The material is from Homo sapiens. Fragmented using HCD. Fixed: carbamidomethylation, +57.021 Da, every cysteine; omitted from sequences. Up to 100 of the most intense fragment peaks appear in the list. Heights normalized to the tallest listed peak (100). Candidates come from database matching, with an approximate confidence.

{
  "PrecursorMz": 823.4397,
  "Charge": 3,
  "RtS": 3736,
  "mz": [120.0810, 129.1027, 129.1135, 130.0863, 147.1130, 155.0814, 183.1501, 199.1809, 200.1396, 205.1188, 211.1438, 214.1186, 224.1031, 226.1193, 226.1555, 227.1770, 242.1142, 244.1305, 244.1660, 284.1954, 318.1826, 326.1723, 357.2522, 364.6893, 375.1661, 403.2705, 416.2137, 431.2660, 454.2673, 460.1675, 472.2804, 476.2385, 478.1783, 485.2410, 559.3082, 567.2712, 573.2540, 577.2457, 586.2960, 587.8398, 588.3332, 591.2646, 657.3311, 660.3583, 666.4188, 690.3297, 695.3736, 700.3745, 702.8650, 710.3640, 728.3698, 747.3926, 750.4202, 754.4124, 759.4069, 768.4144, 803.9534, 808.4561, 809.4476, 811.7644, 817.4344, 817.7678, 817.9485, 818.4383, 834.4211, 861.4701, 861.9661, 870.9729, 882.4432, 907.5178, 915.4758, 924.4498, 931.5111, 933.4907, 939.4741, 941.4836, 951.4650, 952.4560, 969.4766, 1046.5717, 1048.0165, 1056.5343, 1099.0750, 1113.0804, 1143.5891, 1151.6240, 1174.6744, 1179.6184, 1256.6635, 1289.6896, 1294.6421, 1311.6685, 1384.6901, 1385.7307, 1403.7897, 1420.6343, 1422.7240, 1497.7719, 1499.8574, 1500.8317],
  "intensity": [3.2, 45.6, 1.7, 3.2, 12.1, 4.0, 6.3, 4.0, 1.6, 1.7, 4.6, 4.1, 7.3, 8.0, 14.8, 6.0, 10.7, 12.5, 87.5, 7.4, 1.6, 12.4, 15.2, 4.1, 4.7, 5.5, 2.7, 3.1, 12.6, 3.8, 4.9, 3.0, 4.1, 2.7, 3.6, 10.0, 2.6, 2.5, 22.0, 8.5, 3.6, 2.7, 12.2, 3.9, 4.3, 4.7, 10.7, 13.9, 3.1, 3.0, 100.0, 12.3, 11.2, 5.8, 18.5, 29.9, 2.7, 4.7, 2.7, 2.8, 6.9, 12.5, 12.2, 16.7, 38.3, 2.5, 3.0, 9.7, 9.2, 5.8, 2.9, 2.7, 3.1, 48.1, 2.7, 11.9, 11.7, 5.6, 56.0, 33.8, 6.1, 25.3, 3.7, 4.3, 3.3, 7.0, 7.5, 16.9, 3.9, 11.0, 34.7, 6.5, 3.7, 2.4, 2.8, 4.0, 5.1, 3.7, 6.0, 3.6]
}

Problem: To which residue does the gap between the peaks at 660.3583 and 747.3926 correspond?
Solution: Gap of 87.0343 observed, consistent with residue mass 87.0320 for serine (S).

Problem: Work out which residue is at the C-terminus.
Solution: K = lysine.

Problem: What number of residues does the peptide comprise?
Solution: Residues: 24.

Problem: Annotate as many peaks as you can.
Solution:
147.11,y_1
244.17,y_2
357.25,y_3
472.28,y_4
559.31,y_5
660.36,y_6
747.39,y_7
834.42,y_8
933.49,y_9
1046.57,y_10
1174.67,y_11
587.84,y_11²⁺
1289.69,y_12
750.42,y_14²⁺
870.97,y_17²⁺
586.30,b_5
657.33,b_6
728.37,b_7
364.69,b_7²⁺
882.44,b_9
969.48,b_10
485.24,b_10²⁺
1179.62,b_12
1294.64,b_13
1422.72,b_14
768.41,b_15²⁺
817.95,b_16²⁺
861.47,b_17²⁺
1056.53,b_21²⁺
1113.08,b_22²⁺
129.10,y_1-H2O
130.09,y_1-NH3
226.16,y_2-H2O
454.27,y_4-H2O
915.48,y_9-H2O
861.97,y_17-H2O²⁺
120.08,b_2-NH3²⁺
710.36,b_7-H2O
951.47,b_10-H2O
952.46,b_10-NH3
476.24,b_10-H2O²⁺
702.87,b_14-H2O²⁺
759.41,b_15-H2O²⁺
1048.02,b_21-NH3²⁺
129.11,a_1
700.37,a_7
941.48,a_10
1151.62,a_12
817.43,parent-H2O³⁺
817.77,parent-NH3³⁺
155.08,internal-PG
183.15,internal-PL-CO
211.14,internal-PL
224.10,internal-PGS-H2O
226.12,internal-APG
242.11,internal-PGS
244.13,internal-DK
326.17,internal-PLD
666.42,internal-PLDKLV

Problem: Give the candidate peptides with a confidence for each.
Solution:
#1 RVSQDAAPGSPLDKLVSSTSDLPK, 0.99